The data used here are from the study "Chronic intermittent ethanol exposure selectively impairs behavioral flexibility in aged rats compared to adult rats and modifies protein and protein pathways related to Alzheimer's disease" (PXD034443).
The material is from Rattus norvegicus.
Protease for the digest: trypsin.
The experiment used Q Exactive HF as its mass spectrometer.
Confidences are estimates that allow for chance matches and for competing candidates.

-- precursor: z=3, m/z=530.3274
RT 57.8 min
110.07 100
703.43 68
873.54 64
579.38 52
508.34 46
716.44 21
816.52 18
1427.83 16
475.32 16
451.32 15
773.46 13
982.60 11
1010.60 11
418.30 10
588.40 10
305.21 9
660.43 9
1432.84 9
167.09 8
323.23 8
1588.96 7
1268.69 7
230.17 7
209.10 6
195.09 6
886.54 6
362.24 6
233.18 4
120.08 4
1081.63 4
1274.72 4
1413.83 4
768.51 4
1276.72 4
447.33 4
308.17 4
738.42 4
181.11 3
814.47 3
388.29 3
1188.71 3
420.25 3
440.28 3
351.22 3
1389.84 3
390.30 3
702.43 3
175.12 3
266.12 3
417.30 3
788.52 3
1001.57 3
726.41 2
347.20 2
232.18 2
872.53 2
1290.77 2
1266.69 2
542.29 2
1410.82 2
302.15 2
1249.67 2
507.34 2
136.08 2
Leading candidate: [TMTpro]-GLLDLGHAGK[TMTpro]
Probability: 99%
Lower-ranked matches: n/a
Modified residues: a TMTpro tag on the N-terminus and a TMTpro tag on K10; Elemental formula: C59[13C]14H123N15[15N]4O19; Monoisotopic mass: 1587.9594 Da; Mass error: +0.6 ppm; Share of listed intensity explained: 77%; Protein: Germinal-center associated nuclear protein (Mcm3ap, A6JKD0)
Annotated peaks: 110.07 is imm(H) | 167.09 is internal GH-28 | 181.11 is internal HA-28 | 195.09 is internal GH | 209.10 is internal HA | 266.12 is internal GHA | 305.21 is tag ion | 308.17 is internal LGH | 362.24 is b(1) | 447.33 is a(2) | 451.32 is y(1) | 475.32 is b(2) | 508.34 is y(2) | 579.38 is y(3) | 588.40 is b(3) | 703.43 is b(4) | 716.44 is y(4) | 773.46 is y(5) | 788.52 is a(5) | 816.52 is b(5) | 873.54 is b(6) | 886.54 is y(6) | 982.60 is a(7) | 1001.57 is y(7) | 1010.60 is b(7) | 1081.63 is b(8) | 1588.96 is precursor